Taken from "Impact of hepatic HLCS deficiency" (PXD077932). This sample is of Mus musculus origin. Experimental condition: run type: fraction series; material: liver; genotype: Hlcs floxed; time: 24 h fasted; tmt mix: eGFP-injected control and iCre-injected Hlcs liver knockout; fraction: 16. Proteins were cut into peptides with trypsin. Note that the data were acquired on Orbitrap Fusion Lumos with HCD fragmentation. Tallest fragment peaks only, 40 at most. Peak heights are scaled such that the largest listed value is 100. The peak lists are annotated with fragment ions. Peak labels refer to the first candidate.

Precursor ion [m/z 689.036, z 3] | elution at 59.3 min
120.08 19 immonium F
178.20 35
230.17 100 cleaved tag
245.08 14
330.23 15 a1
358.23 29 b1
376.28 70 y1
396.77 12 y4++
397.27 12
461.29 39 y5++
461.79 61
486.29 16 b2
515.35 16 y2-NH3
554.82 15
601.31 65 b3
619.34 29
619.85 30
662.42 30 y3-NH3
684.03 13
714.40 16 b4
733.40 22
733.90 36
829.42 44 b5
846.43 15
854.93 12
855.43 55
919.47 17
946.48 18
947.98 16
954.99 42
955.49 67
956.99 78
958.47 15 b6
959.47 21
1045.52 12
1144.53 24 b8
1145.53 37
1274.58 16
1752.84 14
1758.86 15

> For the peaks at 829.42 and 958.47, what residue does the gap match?
The gap amounts to 129.05; the matching residue is glutamate (E) at residue mass 129.04.

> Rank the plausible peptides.
[TMT6plex]-QQDLDEADELFRK[TMT6plex] (99%)